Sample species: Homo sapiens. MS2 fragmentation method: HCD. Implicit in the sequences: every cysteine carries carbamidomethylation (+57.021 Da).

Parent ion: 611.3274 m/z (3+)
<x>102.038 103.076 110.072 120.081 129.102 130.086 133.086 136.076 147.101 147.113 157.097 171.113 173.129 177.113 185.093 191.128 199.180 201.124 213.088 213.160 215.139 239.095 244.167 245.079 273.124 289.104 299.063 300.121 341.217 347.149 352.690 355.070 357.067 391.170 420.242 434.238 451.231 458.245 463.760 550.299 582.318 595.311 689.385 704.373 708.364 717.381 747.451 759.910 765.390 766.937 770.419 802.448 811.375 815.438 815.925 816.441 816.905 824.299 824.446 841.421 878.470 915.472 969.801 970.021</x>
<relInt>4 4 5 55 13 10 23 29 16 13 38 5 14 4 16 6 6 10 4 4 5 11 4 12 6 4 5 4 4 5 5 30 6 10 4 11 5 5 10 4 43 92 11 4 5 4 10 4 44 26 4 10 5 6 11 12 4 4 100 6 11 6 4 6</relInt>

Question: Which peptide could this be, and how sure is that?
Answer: SPN[Deamidated]GTIRNILGGTVFRE (99%)

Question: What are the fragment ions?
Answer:
* 120.08 = immonium F
* 157.10 = a2
* 171.11 = internal LG
* 173.13 = internal TV-CO
* 185.09 = b2
* 201.12 = internal TV
* 213.09 = internal PN[Deamidated]
* 215.14 = internal TI
* 300.12 = b3
* 341.22 = internal NIL
* 451.23 = y3
* 550.30 = y4
* 582.32 = b12-H2O(2+)
* 708.36 = y6
* 765.39 = y7
* 766.94 = y14(2+)
* 815.44 = y15-H2O(2+)
* 815.93 = y15-NH3(2+)
* 824.45 = y15(2+)
* 841.42 = b8
* 878.47 = y8

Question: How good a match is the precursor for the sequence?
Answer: The calculated m/z equals 611.3269; accordingly, the error equals +0.9 ppm.